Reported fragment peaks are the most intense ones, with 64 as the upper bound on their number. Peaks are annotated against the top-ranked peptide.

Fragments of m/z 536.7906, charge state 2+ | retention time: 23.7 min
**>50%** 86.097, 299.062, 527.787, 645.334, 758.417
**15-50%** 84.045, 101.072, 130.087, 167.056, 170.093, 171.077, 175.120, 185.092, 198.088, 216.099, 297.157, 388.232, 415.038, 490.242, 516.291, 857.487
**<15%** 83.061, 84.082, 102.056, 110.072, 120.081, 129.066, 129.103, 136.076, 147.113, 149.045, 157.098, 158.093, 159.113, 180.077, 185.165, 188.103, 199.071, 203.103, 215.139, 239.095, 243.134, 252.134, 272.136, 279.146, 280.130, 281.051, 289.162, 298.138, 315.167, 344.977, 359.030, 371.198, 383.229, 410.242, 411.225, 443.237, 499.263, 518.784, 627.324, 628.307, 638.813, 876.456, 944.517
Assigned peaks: 84.045 -> imm. E-H2O, 86.097 -> imm. L/I, 101.072 -> a1, 102.056 -> imm. E, 158.093 -> y1-NH3, 175.120 -> y1, 188.103 -> a2, 198.088 -> b2-H2O, 199.071 -> b2-NH3, 215.139 -> internal-IE-CO, 216.099 -> b2, 243.134 -> internal-IE, 272.136 -> y2-NH3, 289.162 -> y2, 297.157 -> b3-H2O, 298.138 -> b3-NH3, 315.167 -> b3, 388.232 -> y3, 410.242 -> b4-H2O, 411.225 -> b4-NH3, 499.263 -> y4-NH3, 516.291 -> y4, 527.787 -> parent-H2O²⁺, 627.324 -> y5-H2O, 628.307 -> y5-NH3, 645.334 -> y5, 758.417 -> y6, 857.487 -> y7, 944.517 -> y8
Candidates, best first:
#1 QSVIEQVNR (high)
PTMs: none
Molecular formula: C44H77N15O16
Calculated monoisotopic mass: 1071.5673 Da
Explained intensity: 62%
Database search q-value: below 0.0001
Organism: Gibberella zeae
Residues the ladder does not order: none

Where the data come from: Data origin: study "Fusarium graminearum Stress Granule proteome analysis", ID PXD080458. The sample under study is from Fusarium graminearum. Recorded for this sample: extract: stress granule-enriched fraction. Peptides were produced with trypsin as the protease. Source instrument: Q Exactive.